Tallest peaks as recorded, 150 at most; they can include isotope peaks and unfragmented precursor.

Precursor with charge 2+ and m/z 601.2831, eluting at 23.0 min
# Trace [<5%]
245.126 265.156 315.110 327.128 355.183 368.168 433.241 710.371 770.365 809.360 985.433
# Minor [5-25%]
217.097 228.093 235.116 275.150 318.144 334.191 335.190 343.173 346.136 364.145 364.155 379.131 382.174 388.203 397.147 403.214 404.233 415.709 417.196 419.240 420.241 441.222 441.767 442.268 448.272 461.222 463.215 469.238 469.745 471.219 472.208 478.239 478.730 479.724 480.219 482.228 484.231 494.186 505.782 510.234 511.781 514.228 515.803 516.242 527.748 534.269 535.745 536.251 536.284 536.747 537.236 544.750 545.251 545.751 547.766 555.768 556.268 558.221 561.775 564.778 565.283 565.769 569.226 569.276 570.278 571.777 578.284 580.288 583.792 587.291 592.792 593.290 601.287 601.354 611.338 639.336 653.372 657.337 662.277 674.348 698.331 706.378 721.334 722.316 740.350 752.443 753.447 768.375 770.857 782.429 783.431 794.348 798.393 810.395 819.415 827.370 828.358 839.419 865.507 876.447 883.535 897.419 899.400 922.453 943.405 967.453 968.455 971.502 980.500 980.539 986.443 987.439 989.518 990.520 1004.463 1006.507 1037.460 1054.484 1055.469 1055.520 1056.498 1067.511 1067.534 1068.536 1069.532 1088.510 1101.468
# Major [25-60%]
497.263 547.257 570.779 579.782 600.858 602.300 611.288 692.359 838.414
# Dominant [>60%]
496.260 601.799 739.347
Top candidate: FSEVQDPHSR
Confidence in the match: almost certain
Runners-up: none
Share of listed intensity explained: 24% | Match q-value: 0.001 | Stretches of unproven order: P7-S9
Interpreted peaks: b2-H2O = 217.097 | y2-NH3 = 245.126 | b3-H2O = 346.136 | b3 = 364.145 | b4 = 463.215 | y8²⁺ = 484.231 | y4 = 496.260 | y4 iso1 = 497.263 | b9²⁺ = 514.228 | y9²⁺ = 527.748 | y5 = 611.288 | y6-H2O = 721.334 | y6-NH3 = 722.316 | y6 = 739.347 | y6 iso1 = 740.350 | y7 = 838.414 | y7 iso1 = 839.419 | y8 = 967.453 | y8 iso1 = 968.455 | y9-NH3 = 1037.460 | y9 = 1054.484

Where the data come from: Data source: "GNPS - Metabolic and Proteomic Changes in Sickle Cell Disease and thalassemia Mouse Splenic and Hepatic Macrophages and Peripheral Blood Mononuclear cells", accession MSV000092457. Biological source: Mus musculus. Conditions of this sample: material: spleen macrophages; health: beta-thalassemia; genotype: Hbbth3/+ (heterozygous beta1/beta2 globin deletion). Protein digestion was performed with trypsin. The measurements were made on timsTOF Pro 2.